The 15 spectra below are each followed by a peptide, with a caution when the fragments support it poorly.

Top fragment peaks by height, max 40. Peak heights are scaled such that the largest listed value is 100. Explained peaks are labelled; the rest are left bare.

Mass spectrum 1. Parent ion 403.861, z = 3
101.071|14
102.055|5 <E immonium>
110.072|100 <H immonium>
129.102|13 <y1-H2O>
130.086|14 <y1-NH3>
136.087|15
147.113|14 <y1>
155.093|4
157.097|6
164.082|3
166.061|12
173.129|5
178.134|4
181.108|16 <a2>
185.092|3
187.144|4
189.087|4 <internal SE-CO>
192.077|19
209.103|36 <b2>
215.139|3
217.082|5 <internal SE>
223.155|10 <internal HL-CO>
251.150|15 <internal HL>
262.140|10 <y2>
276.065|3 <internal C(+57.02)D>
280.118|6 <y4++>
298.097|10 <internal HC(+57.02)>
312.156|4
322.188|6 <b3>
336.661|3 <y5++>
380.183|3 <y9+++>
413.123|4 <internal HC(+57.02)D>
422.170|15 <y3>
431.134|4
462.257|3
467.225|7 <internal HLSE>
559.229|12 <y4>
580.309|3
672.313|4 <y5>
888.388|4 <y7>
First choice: AHLSELHC(+57.02)DK (99%)

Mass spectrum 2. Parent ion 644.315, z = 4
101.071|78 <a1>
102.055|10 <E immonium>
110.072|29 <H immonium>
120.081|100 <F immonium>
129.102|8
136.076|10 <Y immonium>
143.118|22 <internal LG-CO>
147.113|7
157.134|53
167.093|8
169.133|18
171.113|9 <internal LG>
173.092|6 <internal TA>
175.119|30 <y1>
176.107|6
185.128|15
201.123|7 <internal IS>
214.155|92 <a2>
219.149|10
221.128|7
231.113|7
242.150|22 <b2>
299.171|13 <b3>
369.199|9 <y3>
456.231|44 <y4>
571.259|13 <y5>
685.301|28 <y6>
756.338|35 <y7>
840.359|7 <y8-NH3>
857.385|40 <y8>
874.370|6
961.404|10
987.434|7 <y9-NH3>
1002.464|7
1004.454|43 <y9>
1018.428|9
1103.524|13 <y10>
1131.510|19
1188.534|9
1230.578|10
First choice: (+57.02)-ALGISPFHEYAEVVFTANDSGHR (35%); else ALGISPFH(+57.02)EYAEVVFTANDSGHR (20%); else ALGISPFHE(+57.02)YAEVVFTANDSGHR (5%); else ALGISPFHEYAE(+57.02)VVFTANDSGHR (5%)

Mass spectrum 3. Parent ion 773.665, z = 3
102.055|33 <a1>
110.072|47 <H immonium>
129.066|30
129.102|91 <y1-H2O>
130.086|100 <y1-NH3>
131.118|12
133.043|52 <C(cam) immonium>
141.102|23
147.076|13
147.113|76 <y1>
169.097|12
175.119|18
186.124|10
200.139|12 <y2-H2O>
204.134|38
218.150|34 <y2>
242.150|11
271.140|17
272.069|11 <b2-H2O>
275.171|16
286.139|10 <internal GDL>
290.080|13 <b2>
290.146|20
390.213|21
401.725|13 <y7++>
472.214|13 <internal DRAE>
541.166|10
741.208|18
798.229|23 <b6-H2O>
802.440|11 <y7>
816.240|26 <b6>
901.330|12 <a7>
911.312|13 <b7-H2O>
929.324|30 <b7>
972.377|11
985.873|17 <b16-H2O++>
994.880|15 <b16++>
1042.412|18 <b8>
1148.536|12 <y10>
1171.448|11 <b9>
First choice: EC(+57.02)C(+57.02)H(+57.02)GDLLEC(+57.02)ADDRAELAK (60%); else EC(+57.02)C(+57.02)HGD(+57.02)LLEC(+57.02)ADDRAELAK (15%)

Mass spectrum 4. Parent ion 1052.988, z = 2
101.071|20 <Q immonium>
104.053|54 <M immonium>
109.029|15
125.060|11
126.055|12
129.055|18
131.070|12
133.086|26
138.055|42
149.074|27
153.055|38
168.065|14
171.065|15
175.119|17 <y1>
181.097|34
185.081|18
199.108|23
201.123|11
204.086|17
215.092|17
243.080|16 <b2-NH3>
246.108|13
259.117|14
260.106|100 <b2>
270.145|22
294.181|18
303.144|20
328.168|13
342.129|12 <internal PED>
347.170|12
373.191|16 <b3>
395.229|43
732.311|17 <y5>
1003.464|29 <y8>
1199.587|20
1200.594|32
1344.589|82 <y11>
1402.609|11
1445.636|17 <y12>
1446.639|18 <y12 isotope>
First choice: MQLSSLTPEDTAVYYC(+57.02)AR (90%)

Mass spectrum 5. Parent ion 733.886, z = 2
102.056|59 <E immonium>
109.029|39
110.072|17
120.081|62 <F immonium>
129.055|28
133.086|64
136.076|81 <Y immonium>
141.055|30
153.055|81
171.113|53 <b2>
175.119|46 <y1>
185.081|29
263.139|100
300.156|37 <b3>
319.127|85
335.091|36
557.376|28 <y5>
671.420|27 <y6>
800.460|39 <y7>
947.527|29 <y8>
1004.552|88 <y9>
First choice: LGEYGFQ(+0.98)NAVLVR (95%)

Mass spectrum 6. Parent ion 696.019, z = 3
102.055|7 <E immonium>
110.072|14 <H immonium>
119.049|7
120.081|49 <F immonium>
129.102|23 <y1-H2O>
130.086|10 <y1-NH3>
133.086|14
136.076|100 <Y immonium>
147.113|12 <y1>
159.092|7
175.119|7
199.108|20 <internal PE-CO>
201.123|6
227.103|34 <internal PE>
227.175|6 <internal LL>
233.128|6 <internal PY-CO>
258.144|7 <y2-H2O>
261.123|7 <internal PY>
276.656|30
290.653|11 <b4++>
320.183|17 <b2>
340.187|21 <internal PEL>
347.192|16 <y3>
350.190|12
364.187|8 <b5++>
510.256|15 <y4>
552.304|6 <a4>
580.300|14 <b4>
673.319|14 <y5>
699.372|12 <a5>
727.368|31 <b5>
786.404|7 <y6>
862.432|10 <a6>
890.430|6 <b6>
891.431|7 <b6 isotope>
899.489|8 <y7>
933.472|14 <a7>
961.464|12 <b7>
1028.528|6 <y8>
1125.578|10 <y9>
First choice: (+26.02)-RHPYFYAPELLYYAEK (85%)

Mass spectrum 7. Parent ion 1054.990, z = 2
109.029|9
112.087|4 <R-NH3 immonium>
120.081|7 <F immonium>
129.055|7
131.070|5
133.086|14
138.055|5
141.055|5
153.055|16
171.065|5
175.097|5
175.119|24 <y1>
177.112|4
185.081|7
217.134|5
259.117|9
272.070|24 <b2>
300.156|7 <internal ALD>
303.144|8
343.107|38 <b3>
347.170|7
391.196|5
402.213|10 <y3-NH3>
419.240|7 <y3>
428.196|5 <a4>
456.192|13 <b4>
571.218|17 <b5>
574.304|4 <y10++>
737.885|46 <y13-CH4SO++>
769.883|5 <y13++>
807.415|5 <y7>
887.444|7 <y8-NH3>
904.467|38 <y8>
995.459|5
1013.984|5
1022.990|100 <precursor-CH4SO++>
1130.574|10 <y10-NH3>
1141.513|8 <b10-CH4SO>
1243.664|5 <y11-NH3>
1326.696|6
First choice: C(+57.02)Q(-17.03)ALDM(+15.99)MISRPPGFSPFR (50%); else C(+57.02)Q(-17.03)ALDMM(+15.99)ISRPPGFSPFR (25%)

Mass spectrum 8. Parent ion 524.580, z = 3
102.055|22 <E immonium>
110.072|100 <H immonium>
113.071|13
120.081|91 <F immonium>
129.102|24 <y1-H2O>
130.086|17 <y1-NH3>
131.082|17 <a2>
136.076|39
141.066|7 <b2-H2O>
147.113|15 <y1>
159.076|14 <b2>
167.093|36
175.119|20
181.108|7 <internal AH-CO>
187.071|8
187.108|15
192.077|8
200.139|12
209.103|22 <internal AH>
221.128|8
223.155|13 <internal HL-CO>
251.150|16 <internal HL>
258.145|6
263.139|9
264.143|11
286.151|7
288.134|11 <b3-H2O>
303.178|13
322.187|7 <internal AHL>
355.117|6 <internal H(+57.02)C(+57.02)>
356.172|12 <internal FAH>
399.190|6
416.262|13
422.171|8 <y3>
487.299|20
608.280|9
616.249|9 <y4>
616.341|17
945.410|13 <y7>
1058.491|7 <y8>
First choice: GTFAHLSELH(+57.02)C(+57.02)DK (40%)

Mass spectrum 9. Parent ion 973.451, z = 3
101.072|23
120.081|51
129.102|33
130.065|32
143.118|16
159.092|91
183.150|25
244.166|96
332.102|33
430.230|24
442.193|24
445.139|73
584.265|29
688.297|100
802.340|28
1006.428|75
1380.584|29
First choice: unassigned

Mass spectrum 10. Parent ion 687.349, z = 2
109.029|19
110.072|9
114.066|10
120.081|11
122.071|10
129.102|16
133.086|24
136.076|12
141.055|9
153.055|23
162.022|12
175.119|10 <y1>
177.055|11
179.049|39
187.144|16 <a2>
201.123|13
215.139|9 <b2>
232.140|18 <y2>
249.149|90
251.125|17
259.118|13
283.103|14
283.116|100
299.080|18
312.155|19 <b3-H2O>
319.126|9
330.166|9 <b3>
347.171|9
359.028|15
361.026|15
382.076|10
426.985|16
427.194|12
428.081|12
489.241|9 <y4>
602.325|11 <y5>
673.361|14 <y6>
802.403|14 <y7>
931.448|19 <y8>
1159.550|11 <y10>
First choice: LTDLEEALQQ(+0.98)GR (65%); else LTDLEEALQ(+0.98)QGR (35%)

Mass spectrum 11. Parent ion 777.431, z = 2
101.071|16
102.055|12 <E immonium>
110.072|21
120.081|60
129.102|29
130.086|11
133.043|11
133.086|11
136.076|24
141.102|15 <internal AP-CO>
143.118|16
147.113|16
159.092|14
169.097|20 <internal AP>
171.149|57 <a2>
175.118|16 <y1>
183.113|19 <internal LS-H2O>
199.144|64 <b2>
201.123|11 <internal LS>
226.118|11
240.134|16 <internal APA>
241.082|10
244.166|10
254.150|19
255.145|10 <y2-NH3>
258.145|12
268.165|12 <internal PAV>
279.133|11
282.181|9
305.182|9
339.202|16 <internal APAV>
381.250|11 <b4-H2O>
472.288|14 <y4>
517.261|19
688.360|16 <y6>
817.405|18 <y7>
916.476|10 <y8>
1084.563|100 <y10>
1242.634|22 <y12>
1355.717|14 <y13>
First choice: VVLSAPAVESELSPR (99%)

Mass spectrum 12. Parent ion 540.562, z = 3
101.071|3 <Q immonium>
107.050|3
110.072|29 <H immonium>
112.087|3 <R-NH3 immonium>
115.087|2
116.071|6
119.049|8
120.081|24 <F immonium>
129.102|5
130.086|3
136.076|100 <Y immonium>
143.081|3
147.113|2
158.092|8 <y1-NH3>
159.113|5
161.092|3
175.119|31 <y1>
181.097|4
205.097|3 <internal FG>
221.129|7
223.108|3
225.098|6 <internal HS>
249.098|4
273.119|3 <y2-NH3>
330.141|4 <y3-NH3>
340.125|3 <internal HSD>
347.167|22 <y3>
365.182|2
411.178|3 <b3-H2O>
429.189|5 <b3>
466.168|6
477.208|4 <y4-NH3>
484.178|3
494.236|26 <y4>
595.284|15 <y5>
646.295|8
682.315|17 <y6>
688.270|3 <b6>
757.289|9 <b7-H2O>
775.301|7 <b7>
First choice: YQHSDGSYSTFGDR (99%)

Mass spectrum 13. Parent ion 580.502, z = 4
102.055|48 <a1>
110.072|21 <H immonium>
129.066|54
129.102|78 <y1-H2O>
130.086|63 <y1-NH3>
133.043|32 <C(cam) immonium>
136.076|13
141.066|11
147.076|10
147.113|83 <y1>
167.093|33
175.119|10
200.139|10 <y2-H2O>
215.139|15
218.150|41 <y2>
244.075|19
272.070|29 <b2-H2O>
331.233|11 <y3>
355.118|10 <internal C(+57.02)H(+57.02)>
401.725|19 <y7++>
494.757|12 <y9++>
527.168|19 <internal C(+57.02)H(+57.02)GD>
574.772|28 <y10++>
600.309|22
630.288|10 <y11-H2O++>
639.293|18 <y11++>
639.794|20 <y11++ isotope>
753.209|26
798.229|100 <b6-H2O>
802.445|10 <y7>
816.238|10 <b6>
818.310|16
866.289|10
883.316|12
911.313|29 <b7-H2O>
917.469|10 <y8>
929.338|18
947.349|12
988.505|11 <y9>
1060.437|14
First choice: EC(+57.02)C(+57.02)H(+57.02)GDLLEC(+57.02)ADDRAELAK (40%); else (+57.02)-EC(+57.02)C(+57.02)HGDLLEC(+57.02)ADDRAELAK (25%); else EC(+57.02)C(+57.02)HGD(+57.02)LLEC(+57.02)ADDRAELAK (10%)

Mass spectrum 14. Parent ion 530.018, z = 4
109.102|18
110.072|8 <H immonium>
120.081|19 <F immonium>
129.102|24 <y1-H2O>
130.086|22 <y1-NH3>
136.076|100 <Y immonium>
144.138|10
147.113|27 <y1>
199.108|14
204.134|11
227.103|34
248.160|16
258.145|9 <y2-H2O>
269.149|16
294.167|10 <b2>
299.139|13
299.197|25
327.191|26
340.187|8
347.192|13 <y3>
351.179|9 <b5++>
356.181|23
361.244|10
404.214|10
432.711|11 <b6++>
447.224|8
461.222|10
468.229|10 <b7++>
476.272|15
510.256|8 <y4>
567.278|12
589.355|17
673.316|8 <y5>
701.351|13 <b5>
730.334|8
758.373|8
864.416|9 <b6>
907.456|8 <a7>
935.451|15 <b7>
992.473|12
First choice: RHPYFYAPE(+57.02)LLYYAEK (65%)

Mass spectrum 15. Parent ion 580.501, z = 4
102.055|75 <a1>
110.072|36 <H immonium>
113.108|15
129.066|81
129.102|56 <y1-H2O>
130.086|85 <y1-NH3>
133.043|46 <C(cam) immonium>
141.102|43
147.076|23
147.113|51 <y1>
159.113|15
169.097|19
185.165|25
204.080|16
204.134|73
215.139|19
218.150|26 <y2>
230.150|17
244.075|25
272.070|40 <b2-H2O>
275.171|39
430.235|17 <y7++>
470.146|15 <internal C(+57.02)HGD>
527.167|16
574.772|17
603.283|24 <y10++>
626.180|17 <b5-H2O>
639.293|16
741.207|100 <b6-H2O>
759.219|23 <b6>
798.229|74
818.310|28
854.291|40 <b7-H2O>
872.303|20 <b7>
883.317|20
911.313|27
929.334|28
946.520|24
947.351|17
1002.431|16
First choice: EC(+57.02)C(+57.02)HGDLLEC(+57.02)ADDRAE(+57.02)LAK (20%); else EC(+57.02)C(+57.02)HGDLLEC(+57.02)ADD(+57.02)RAELAK (15%)

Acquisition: Sampled organism(s): Rattus norvegicus. Digest: trypsin.